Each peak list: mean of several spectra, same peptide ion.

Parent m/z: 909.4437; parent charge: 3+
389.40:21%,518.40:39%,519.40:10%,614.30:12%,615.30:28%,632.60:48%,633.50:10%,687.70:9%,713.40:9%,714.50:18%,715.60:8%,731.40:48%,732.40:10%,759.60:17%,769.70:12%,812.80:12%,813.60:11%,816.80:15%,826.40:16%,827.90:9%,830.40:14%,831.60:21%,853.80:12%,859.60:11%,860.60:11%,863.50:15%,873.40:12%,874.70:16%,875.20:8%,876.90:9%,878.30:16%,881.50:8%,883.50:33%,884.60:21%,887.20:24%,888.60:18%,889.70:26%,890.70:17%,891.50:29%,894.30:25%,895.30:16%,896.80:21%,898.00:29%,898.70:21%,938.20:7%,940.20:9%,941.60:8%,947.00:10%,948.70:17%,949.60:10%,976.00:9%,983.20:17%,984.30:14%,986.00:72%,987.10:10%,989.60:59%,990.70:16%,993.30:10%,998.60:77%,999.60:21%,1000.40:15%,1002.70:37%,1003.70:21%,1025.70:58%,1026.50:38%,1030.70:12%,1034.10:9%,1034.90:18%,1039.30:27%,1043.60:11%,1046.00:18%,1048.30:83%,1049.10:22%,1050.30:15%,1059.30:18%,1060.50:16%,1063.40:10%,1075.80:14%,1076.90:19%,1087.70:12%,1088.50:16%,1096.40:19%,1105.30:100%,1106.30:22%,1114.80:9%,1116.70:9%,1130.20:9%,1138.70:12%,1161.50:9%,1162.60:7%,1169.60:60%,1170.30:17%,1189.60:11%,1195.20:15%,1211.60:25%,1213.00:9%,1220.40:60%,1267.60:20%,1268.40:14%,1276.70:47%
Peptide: AHATYDTLLQMEYLDMVVNETLR
Match probability: 99%
Mods: none; Molecular formula: C119H188N30O39S2; Protein match: Cytochrome P450 3A9 (Cyp3a9, P51538); Species: Rattus norvegicus
What each peak is:
* 389.40 = y(3)
* 518.40 = y(4)
* 632.60 = y(5)
* 731.40 = y(6)
* 830.40 = y(7)
* 1189.60 = y(10)
* 1034.90 = y(17)²⁺
* 873.40 = b(8)
* 769.70 = b(13)²⁺
* 883.50 = b(15)²⁺
* 998.60 = b(17)²⁺
* 1048.30 = b(18)²⁺
* 1105.30 = b(19)²⁺
* 1169.60 = b(20)²⁺
* 1220.40 = b(21)²⁺
* 1276.70 = b(22)²⁺
* 989.60 = b(17)-H2O²⁺
* 519.40 = y(4)+i
* 633.50 = y(5)+i
* 732.40 = y(6)+i

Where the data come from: The analysed material came from Rattus norvegicus. How were the ions fragmented? By CID. Fragment masses are of low resolution, good to about 0.5 m/z.